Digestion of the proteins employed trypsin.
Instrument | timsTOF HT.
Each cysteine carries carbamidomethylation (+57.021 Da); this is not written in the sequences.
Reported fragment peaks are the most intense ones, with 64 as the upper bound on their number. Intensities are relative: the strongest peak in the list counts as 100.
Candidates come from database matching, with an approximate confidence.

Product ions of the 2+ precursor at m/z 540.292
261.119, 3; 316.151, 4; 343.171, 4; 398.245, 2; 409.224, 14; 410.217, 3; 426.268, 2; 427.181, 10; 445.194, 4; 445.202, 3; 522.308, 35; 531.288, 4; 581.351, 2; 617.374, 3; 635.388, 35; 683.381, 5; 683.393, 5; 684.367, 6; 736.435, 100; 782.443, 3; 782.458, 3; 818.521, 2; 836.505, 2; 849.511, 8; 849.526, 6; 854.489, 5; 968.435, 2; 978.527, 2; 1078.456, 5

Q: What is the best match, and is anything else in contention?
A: DDITILSFR, probability 99%

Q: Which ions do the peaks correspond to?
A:
316.151  a3
409.224  y3
427.181  b4-H2O
445.194  b4
522.308  y4
531.288  precursor-H2O++
617.374  y5-H2O
635.388  y5
736.435  y6
849.526  y7

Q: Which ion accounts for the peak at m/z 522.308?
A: Identity of m/z 522.308: y4 - the last 4 residues (LSFR), charge 1+.

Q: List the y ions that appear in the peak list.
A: y3, y4, y5, y6 and y7.

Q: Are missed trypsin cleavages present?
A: No missed cleavages.